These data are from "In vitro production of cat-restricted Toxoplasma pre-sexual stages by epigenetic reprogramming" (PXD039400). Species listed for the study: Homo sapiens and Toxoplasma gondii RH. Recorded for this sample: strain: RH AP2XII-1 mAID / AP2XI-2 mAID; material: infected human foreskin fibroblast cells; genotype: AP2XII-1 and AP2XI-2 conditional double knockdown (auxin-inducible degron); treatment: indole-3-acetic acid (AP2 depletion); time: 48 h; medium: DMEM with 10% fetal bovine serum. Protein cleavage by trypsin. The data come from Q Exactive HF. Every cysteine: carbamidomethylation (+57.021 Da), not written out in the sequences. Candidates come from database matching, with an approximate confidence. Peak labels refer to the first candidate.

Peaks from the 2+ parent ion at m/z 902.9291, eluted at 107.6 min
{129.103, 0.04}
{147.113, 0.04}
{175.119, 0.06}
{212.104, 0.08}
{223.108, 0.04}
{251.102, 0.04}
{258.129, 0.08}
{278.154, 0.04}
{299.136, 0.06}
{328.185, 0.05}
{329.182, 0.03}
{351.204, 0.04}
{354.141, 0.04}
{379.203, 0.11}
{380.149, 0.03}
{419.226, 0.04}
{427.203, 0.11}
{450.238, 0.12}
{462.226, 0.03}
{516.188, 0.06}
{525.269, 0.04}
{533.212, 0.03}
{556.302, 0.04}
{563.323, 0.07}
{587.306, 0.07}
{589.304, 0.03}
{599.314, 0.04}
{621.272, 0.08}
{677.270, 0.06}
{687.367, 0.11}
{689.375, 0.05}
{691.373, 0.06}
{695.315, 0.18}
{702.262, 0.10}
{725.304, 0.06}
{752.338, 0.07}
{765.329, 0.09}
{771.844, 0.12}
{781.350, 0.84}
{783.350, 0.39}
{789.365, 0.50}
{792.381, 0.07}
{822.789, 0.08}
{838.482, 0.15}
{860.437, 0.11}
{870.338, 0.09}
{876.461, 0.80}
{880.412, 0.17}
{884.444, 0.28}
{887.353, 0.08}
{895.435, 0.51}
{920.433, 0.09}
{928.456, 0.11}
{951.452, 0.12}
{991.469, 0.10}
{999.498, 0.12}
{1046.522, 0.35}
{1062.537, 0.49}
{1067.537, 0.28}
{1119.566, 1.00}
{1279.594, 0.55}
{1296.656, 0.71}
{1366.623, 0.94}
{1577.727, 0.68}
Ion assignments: 147.113 [y1], 278.154 [y2], 379.203 [y3], 450.238 [y4], 563.323 [y5], 691.373 [y6], 876.461 [y8], 1062.537 [y9], 1119.566 [y10], 1279.594 [y11], 1366.623 [y12], 1577.727 [y14], 789.365 [y14^2], 129.103 [y1-H2O], 725.304 [b8-H2O], 212.104 [internal PN], 299.136 [internal PNS], 516.188 [internal PNSCG]
Peptide call: GAVPNSCGWGQQLATMK
Confidence in the match: almost certain
Alternatives: none
Formula: C76H121N23O24S2; Calculated mass: 1803.8396 Da; Explained intensity: 47%; Source protein: M16 family peptidase, putative (BN1205_031390, B9QNA3); Precursor neutral mass: 1803.844 Da